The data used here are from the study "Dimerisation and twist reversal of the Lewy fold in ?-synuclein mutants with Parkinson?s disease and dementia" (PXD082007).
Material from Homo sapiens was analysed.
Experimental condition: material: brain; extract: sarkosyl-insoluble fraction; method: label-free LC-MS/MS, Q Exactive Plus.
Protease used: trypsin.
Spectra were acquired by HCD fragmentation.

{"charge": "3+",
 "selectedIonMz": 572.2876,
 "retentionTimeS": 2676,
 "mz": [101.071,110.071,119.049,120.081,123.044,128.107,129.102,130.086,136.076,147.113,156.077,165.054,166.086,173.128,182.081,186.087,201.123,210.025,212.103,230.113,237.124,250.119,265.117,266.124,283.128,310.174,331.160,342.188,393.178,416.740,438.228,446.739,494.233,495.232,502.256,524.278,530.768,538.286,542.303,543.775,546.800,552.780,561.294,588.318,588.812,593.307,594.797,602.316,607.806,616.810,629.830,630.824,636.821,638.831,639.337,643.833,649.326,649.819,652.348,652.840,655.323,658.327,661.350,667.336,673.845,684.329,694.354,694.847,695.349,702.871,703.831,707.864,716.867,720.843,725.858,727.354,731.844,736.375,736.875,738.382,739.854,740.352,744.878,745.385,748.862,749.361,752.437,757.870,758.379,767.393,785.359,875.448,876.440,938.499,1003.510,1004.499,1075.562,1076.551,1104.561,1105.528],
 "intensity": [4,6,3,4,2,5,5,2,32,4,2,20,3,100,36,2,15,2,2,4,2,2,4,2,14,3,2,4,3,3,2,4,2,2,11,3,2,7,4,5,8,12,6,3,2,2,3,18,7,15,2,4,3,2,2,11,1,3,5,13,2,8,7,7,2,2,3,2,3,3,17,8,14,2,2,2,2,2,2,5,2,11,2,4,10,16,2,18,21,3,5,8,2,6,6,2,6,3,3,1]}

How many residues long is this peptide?
15 amino acid residues.

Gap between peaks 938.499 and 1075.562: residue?
The gap is 137.063, which matches histidine (H), residue mass 137.059.

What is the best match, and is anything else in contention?
1) SIGQRPLGEHQTQTY 0.99

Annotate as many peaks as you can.
| m/z | ion |
|---|---|
| 173.13 | a2 |
| 182.08 | y1 |
| 136.08 | immonium Y |
| 758.38 | b14-H2O++ |
| 602.32 | b11++ |
| 757.87 | y13++ |
| 749.36 | y13-NH3++ |
| 201.12 | b2 |
| 716.87 | b13++ |
| 283.13 | y2 |
| 652.84 | b12++ |
| 643.83 | b12-H2O++ |
| 748.86 | y13-H2O++ |
| 707.86 | b13-H2O++ |
| 538.29 | b10++ |
| 938.50 | b9 |
| 110.07 | immonium H |
| 1075.56 | b10 |
| 342.19 | GQR internal |
| 101.07 | immonium Q |
| 230.11 | QT internal |
| 265.12 | y2-H2O |
| 542.30 | b5 |
| 393.18 | y3-H2O |
| 767.39 | b14++ |
| 593.31 | b11-H2O++ |
| 212.10 | QT-H2O internal |
| 495.23 | HQTQ internal |
| 266.12 | HQ internal |
| 752.44 | b7 |
| 331.16 | TQT internal |
| 186.09 | GQ internal |
| 720.84 | y12-NH3++ |